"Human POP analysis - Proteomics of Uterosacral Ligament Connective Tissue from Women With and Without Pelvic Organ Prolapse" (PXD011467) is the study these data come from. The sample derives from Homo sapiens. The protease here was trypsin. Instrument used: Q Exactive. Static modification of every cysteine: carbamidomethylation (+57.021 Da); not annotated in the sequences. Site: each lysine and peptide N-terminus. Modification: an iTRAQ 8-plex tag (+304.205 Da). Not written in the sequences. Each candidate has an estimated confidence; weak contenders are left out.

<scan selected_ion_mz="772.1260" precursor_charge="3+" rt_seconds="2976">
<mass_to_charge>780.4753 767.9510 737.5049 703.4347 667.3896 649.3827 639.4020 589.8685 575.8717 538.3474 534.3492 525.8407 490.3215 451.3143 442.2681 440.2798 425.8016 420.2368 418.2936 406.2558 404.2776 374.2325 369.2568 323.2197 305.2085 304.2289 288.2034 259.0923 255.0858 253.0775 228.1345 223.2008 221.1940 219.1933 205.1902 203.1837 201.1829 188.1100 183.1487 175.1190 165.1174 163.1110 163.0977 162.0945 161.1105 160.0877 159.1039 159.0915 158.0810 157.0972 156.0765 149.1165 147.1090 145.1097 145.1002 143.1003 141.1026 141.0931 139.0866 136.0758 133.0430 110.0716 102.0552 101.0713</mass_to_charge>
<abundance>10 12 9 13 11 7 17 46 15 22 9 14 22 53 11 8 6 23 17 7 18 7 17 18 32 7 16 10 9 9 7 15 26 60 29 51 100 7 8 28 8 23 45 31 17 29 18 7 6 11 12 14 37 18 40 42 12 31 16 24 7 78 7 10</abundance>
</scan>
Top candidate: KLEAQVQELQ[Deamidated]SK
Match probability: 99%
Also possible: nothing close
Formula: C81[13C]21H176N25[15N]3O31 | Calculated mass: 2313.3672 Da | Explained intensity: 23% | Source protein: Myosin-11 (MYH11, P35749) | Protein positions: 1256-1267 | Taxon: Homo sapiens
Annotated peaks: {"451.3143": "y1", "589.8685": "b5²⁺", "305.2085": "whole tag", "538.3474": "y2", "490.3215": "b3²⁺", "639.4020": "b6²⁺", "369.2568": "b1²⁺", "525.8407": "b4²⁺", "703.4347": "b7²⁺", "767.9510": "b8²⁺", "667.3896": "y3", "101.0713": "Q immonium", "780.4753": "y4", "737.5049": "b1", "649.3827": "y3-H2O", "102.0552": "E immonium", "425.8016": "b2²⁺"}